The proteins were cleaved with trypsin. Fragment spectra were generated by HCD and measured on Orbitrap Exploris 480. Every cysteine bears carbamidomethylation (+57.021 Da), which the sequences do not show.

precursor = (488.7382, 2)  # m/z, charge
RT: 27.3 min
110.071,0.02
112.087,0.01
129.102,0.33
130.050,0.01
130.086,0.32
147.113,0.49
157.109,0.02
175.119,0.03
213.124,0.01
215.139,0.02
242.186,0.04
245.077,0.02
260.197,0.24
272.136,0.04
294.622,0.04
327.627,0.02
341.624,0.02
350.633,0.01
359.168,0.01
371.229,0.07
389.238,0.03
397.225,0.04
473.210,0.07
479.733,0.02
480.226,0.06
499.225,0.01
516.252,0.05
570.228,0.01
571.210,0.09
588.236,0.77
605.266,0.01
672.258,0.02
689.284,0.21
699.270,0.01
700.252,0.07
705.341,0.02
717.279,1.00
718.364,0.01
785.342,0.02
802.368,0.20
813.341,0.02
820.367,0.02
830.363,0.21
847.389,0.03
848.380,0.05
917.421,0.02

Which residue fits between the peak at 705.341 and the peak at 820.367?
The step is 115.026; aspartate (D) has residue mass 115.027 and matches it.

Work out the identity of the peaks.
m/z 112.09: immonium R-NH3
m/z 129.10: y1-H2O
m/z 130.09: y1-NH3
m/z 147.11: y1
m/z 242.19: y2-H2O
m/z 245.08: internal DE
m/z 260.20: y2
m/z 272.14: b2
m/z 294.62: b5++
m/z 350.63: b6-NH3++
m/z 359.17: b3
m/z 371.23: y3-H2O
m/z 389.24: y3
m/z 473.21: b4
m/z 479.73: parent-H2O++
m/z 480.23: parent-NH3++
m/z 570.23: b5-H2O
m/z 571.21: b5-NH3
m/z 588.24: b5
m/z 689.28: a6
m/z 699.27: b6-H2O
m/z 700.25: b6-NH3
m/z 705.34: y6
m/z 717.28: b6
m/z 802.37: a7
m/z 813.34: b7-NH3
m/z 820.37: y7
m/z 830.36: b7

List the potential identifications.
1. RDSNDELK (prob. 0.99)